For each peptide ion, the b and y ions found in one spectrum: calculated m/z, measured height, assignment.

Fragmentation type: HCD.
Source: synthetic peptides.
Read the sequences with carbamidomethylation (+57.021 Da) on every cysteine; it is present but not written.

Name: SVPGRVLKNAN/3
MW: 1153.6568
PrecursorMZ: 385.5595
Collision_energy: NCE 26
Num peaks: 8
133.061 4 y(1)
187.108 12 b(2)
204.098 2 y(2)
318.141 1 y(3)
436.259 6 y(8)++
446.236 1 y(4)
484.785 100 y(9)++
871.511 1 y(8)

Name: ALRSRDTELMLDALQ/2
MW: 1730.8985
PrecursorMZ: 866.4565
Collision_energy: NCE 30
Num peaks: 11
147.076 13 y(1)
185.128 2 b(2)
260.160 4 y(2)
465.244 9 b(8)++
521.786 4 b(9)++
587.306 9 b(10)++
643.848 6 b(11)++
699.390 5 b(6)
701.361 100 b(12)++
736.880 18 b(13)++
793.422 13 b(14)++

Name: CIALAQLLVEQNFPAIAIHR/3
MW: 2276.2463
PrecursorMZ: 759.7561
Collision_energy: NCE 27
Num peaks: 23
175.119 16 y(1)
274.122 56 b(2)
345.159 67 b(3)
389.240 31 y(7)++
425.262 10 y(3)
458.243 15 b(4)
496.299 23 y(4)
648.346 12 y(11)++
697.881 13 y(12)++
754.423 41 y(13)++
770.423 14 b(7)
777.473 100 y(7)
810.965 17 y(14)++
874.994 15 y(15)++
883.507 14 b(8)
910.513 45 y(16)++
924.541 27 y(8)
967.055 46 y(17)++
982.575 15 b(9)
1002.573 96 y(18)++
1038.584 16 y(9)
1166.643 14 y(10)
1295.686 23 y(11)

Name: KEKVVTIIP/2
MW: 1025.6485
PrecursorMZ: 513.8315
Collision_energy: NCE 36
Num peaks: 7
116.071 100 y(1)
229.155 10 y(2)
485.308 10 b(4)
584.377 12 b(5)
685.424 13 b(6)
798.508 53 b(7)
911.592 13 b(8)

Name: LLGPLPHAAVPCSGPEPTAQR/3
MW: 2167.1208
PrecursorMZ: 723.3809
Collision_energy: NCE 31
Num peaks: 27
175.119 8 y(1)
227.175 14 b(2)
284.197 3 b(3)
286.661 10 y(5)++
303.178 3 y(2)
374.215 2 y(3)
399.709 16 y(7)++
428.220 5 y(8)++
435.763 2 b(9)++
475.262 2 y(4)
572.315 66 y(5)
600.277 42 y(11)++
649.812 2 y(12)++
701.358 7 y(6)
798.410 35 y(7)
837.904 10 y(16)++
855.432 100 y(8)
870.520 13 b(9)
942.464 27 y(9)
969.588 48 b(10)
971.484 13 y(19)++
1028.026 5 y(20)++
1102.495 7 y(10)
1199.547 18 y(11)
1313.703 3 b(13)
1369.653 2 y(13)
1370.725 6 b(14)

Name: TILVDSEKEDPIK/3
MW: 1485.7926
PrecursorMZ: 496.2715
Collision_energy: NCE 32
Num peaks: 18
147.113 42 y(1)
215.139 43 b(2)
260.197 6 y(2)
328.223 2 b(3)
357.250 64 y(3)
365.211 1 y(6)++
472.277 9 y(4)
473.248 12 y(8)++
530.761 26 y(9)++
580.296 35 y(10)++
601.319 9 y(5)
636.838 100 y(11)++
693.380 5 y(12)++
729.414 8 y(6)
858.457 4 y(7)
945.489 10 y(8)
1060.516 32 y(9)
1159.584 2 y(10)

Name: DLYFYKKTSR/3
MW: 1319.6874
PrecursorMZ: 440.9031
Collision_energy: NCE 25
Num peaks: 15
175.119 1 y(1)
229.118 7 b(2)
246.150 1 y(4)++
262.151 1 y(2)
310.198 1 y(5)++
363.199 3 y(3)
391.730 7 y(6)++
392.182 1 b(3)
465.264 22 y(7)++
491.294 5 y(4)
539.250 1 b(4)
546.795 100 y(8)++
603.338 3 y(9)++
619.389 3 y(5)
782.452 3 y(6)

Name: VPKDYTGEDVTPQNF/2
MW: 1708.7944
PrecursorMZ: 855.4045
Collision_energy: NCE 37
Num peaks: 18
166.086 27 y(1)
197.128 18 b(2)
280.129 36 y(2)
325.223 12 b(3)
408.188 17 y(3)
440.250 21 b(4)
503.230 13 b(9)++
505.241 100 y(4)
603.314 13 b(5)
606.288 11 y(5)
704.361 21 b(6)
761.383 7 b(7)
890.425 20 b(8)
1005.452 63 b(9)
1006.448 15 y(9)
1104.521 24 b(10)
1107.495 12 y(10)
1205.568 32 b(11)

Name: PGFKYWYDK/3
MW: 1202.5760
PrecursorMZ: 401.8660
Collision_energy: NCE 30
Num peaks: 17
147.113 73 y(1)
155.081 49 b(2)
215.626 4 b(4)++
262.140 88 y(2)
297.158 9 b(5)++
302.150 27 b(3)
390.197 8 b(6)++
425.203 100 y(3)
430.245 15 b(4)
451.724 32 y(6)++
525.258 13 y(7)++
529.243 8 b(8)++
553.769 44 y(8)++
593.308 5 b(5)
611.282 76 y(4)
774.346 86 y(5)
902.441 34 y(6)

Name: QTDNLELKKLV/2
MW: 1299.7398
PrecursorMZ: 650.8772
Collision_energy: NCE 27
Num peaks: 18
118.086 19 y(1)
230.114 58 b(2)
231.170 78 y(2)
345.140 23 b(3)
359.265 100 y(3)
478.811 36 y(8)++
487.360 63 y(4)
535.796 31 b(9)++
586.848 29 y(10)++
592.338 93 b(10)++
600.444 55 y(5)
729.487 71 y(6)
814.394 37 b(7)
842.571 34 y(7)
942.489 26 b(8)
1070.584 29 b(9)
1071.641 64 y(9)
1172.688 24 y(10)